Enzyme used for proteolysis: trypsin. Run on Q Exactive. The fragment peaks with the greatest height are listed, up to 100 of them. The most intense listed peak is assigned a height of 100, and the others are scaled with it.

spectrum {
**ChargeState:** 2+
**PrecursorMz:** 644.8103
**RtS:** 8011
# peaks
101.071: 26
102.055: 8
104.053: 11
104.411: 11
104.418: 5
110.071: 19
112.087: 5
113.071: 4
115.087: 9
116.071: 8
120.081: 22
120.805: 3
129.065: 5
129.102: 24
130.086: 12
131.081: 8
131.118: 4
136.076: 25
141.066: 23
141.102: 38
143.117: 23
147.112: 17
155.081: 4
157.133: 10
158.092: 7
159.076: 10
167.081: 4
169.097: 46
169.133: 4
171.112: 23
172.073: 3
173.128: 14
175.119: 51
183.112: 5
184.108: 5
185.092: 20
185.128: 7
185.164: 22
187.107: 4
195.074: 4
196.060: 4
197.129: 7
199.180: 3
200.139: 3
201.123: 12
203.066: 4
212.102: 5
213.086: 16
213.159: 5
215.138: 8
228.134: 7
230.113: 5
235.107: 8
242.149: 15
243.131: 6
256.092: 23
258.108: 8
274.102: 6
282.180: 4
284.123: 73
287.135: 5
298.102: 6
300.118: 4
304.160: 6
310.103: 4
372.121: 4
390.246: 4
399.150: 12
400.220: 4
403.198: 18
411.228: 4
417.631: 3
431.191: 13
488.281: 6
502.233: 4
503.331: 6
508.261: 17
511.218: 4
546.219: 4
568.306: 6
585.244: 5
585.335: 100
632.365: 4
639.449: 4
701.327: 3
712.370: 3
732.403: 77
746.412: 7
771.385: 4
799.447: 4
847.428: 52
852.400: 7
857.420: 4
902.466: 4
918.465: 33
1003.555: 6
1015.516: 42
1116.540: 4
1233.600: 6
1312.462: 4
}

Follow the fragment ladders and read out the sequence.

A neutral mass of 1287.606 Da follows from the precursor at m/z 644.8103 with charge 2+.

Starting from water plus a proton (19.018), the y series reads from the C-terminus:
y1 175.119: +156.101 = R
y2 304.160: +129.041 = E
y4 488.281: +184.121 = a gap that could be A + L/I
y5 585.335: +97.054 = P
y6 732.403: +147.068 = F
y7 847.428: +115.025 = D
y8 918.465: +71.037 = A
y9 1015.516: +97.051 = P
Delta mass, final y ion to intact peptide (MH+): 273.10 = a gap that could be C(+57.02) + L/I, or S + W

b ions read from the N-terminal end; the starting point is a proton (1.007):
b2 159.076: +158.069 = a gap that could be A + S, or G + T
b3 274.102: +115.026 = D

The steps fix (158.069 Da)DPADFP(184.121 Da)ER, where a mass stands for residues that they leave open.

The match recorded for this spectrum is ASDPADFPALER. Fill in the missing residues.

- AS: calculated 158.069, observed 158.069
- AL: calculated 184.121, observed 184.121
The whole peptide comes to 1287.610 Da, against 1287.606 measured.

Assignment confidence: almost certain
Annotation: 102.055: immonium E, 112.087: immonium R-NH3, 120.081: immonium F, 131.081: a2, 141.066: b2-H2O, 158.092: y1-NH3, 159.076: b2, 175.119: y1, 256.092: b3-H2O, 274.102: b3, 282.180: int PAL, 284.123: int DPA, 287.135: y2-NH3, 300.118: int SDP, 304.160: y2, 399.150: int DPAD, 400.220: y3-NH3, 431.191: int PADF, 488.281: y4, 508.261: y9++, 568.306: y5-NH3, 585.335: y5, 732.403: y6, 847.428: y7, 918.465: y8, 1015.516: y9